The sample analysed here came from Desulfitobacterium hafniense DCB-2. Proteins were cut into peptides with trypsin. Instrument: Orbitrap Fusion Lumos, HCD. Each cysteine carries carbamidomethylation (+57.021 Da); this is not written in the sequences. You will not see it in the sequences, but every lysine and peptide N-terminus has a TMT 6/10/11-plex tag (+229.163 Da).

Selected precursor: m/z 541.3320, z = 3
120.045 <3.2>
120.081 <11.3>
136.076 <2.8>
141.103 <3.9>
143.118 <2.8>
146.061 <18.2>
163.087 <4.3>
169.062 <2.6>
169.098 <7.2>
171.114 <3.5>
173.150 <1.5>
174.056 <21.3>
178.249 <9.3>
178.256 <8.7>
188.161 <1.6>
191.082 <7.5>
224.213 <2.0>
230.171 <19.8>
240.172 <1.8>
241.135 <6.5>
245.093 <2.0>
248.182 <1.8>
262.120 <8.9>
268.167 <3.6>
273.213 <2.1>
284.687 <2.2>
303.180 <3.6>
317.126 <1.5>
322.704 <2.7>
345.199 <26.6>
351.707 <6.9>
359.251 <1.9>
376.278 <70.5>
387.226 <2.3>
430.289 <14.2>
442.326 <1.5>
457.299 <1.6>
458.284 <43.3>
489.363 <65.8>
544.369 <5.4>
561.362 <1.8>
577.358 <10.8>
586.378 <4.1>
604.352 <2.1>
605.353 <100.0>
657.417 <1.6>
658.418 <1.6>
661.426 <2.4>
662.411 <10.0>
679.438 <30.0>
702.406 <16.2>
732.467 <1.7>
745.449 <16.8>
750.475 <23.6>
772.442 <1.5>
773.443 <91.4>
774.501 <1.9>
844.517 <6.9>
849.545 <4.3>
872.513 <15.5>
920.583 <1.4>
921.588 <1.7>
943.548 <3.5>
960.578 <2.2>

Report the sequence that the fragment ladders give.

Precursor m/z = 541.3320, charge = 3+, neutral mass = 1620.974 Da.

Starting from water plus a proton (19.018), the y series reads from the C-terminus:
y1 376.278: +357.260 = K(+229.16)
y2 489.363: +113.085 = L/I
y3 679.438: +190.075 = W(+3.99)
y4 750.475: +71.037 = A
y5 849.545: +99.070 = V
y6 920.583: +71.038 = A
From the end of the y ladder to the whole peptide (MH+): 701.40 = residues left unassigned

We read the b series from the N-terminus, starting from a proton (1.007):
b1 345.199: +344.192 = D with the terminal +229.16
b2 458.284: +113.085 = L/I
b3 605.353: +147.069 = F
b4 702.406: +97.053 = P
b5 773.443: +71.037 = A
b6 872.513: +99.070 = V
b7 943.548: +71.035 = A
(MH+ - H2O) less the final b ion: 660.42 = residues left unassigned

Calculated mass 1620.965 Da; matched peptide DIFPAVAW[Trp->Kynurenin]LK. The masses do not tell L from I, so that choice is not read from the ladders.

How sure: 0.90
Peaks accounted for: immonium F 120.081 | int. PA-CO 141.103 | int. AV-CO 143.118 | int. PA 169.098 | int. AV 171.114 | tag ion 230.171 | int. AW[Trp->Kynurenin] 262.120 | int. PAV 268.167 | b1+ 345.199 | y1-NH3+ 359.251 | y1+ 376.278 | a2+ 430.289 | b2+ 458.284 | y2+ 489.363 | a3+ 577.358 | b3+ 605.353 | y3-H2O+ 661.426 | y3-NH3+ 662.411 | y3+ 679.438 | b4+ 702.406 | y4-H2O+ 732.467 | a5+ 745.449 | y4+ 750.475 | b5+ 773.443 | a6+ 844.517 | y5+ 849.545 | b6+ 872.513 | y6+ 920.583 | b7+ 943.548